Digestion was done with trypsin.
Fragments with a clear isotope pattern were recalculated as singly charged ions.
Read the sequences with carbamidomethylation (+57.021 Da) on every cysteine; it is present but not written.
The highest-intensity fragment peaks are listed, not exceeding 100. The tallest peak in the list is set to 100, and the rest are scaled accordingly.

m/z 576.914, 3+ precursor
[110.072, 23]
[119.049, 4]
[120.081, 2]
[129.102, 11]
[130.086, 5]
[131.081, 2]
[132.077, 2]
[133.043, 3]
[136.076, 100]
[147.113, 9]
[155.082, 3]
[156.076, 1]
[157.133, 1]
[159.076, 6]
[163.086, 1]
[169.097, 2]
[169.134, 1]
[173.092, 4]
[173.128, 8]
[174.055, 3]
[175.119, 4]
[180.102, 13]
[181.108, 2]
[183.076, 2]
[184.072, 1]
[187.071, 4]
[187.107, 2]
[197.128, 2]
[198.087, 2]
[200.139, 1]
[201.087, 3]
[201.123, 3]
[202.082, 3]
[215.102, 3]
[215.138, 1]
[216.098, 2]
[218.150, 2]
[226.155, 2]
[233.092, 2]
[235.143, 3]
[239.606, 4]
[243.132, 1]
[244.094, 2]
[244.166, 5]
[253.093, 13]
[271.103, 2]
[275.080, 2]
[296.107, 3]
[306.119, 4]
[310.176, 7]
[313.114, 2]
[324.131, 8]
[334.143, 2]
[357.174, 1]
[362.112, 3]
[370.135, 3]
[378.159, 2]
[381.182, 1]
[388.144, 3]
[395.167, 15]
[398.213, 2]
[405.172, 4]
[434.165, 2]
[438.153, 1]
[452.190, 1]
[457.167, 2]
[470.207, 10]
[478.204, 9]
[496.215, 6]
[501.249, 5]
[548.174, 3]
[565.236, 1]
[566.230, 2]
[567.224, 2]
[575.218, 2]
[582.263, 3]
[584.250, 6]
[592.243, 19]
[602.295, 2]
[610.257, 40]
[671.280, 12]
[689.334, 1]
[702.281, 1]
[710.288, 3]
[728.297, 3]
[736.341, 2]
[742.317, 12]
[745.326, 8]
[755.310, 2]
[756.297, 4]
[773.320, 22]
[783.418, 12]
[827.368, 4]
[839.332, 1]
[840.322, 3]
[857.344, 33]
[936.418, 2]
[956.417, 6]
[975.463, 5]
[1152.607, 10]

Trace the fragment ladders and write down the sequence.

Converting the precursor at m/z 576.914 (3+) to neutral mass gives 1727.720 Da.

y ions: C-terminus first, starting mass water plus a proton (19.018):
y1 147.113: +128.095 = K
y2 310.176: +163.063 = Y
y3 470.207: +160.031 = C(+57.02)
y4 584.250: +114.043 = N
y5 671.280: +87.030 = S
y6 742.317: +71.037 = A
y7 857.344: +115.027 = D
y8 956.417: +99.073 = V
What remains between the final y ion and the whole peptide (MH+)? 772.31 = residues not identified by this step

b series, N-terminal residue first, counted from a proton (1.007):
b2 253.093: +252.086 = a gap that fits D + H (order open)
b3 324.131: +71.038 = A
b4 395.167: +71.036 = A
b5 496.215: +101.048 = T
b6 610.257: +114.042 = N
b7 773.320: +163.063 = Y

Result: [252.086 Da]AATNYVDASNCYK, incomplete where a mass is shown.

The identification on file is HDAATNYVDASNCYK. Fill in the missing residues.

The gap of 252.086 is HD, calculated 252.086.
The whole peptide comes to 1727.721 Da, against 1727.720 measured.

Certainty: near certain, 99%
Peaks accounted for: 110.072 (immonium H) | 129.102 (y1-H2O) | 130.086 (y1-NH3) | 131.081 (int. AS-CO) | 133.043 (immonium C(cam)) | 136.076 (immonium Y) | 147.113 (y1) | 155.082 (int. AT-H2O) | 159.076 (int. AS) | 173.092 (int. AT) | 184.072 (int. SN-H2O) | 187.071 (int. DA) | 187.107 (int. VD-CO) | 198.087 (b4++) | 202.082 (int. SN) | 215.102 (int. VD) | 216.098 (int. TN) | 239.606 (b5-H2O++) | 253.093 (b2) | 275.080 (int. NC) | 306.119 (b3-H2O) | 310.176 (y2) | 324.131 (b3) | 362.112 (int. SNC) | 378.159 (b7-H2O++) | 388.144 (int. DASN) | 395.167 (b4) | 470.207 (y3) | 478.204 (b5-H2O) | 496.215 (b5) | 567.224 (y4-NH3) | 582.263 (a6) | 584.250 (y4) | 592.243 (b6-H2O) | 610.257 (b6) | 671.280 (y5) | 710.288 (b13++) | 742.317 (y6) | 745.326 (a7) | 755.310 (b7-H2O) | 756.297 (b7-NH3) | 773.320 (b7) | 839.332 (y7-H2O) | 840.322 (y7-NH3) | 857.344 (y7) | 956.417 (y8)